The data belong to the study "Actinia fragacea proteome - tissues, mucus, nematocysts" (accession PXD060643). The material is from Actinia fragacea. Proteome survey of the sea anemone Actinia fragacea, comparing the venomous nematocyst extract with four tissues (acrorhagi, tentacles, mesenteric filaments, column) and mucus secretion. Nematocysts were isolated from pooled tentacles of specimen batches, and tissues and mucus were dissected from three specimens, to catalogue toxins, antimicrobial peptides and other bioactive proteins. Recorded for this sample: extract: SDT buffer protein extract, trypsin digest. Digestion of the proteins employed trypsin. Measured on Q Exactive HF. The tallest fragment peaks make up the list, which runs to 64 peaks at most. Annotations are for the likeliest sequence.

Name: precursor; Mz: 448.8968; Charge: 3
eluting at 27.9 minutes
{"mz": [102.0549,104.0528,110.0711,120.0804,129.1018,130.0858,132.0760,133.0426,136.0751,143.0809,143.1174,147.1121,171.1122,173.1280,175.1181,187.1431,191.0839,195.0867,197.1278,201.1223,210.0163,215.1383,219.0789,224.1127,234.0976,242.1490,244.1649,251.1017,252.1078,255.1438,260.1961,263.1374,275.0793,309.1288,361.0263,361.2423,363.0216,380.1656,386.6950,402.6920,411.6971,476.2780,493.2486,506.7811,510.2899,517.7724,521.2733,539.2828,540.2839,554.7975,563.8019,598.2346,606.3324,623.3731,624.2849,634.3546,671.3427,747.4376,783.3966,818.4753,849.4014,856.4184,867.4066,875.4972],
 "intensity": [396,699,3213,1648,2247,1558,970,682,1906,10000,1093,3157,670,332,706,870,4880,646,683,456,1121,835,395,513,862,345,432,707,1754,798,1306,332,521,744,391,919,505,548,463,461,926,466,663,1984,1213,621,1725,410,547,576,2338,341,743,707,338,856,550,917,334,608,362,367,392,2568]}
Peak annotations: 104.0528 = Imm-M, 110.0711 = Imm-H, 129.1018 = y_1-H2O, 130.0858 = y_1-NH3, 133.0426 = Imm-C(cam), 147.1121 = y_1, 191.0839 = a_2, 219.0789 = b_2, 242.1490 = int. GAL, 252.1078 = int. GGH, 260.1961 = y_2, 309.1288 = int. GGHG, 361.2423 = y_3, 506.7811 = y_9 2+, 521.2733 = y_4, 554.7975 = y_11-H2O 2+, 563.8019 = y_11 2+, 598.2346 = b_7, 634.3546 = y_5, 747.4376 = y_6, 818.4753 = y_7, 875.4972 = y_8
Best match: SMGGHGALIC(+57.02)TLK
Conf.: confident, 99%
Close rivals: none in contention
Mods: carbamidomethylation on C10
Chemical formula: C56H97N17O17S2
Error: -0.3 ppm
Matched intensity: 47%
Backbone bonds with an ion: 10 of 12
Precursor neutral mass: 1343.669 Da
Residues whose order the peaks leave open: S1-M2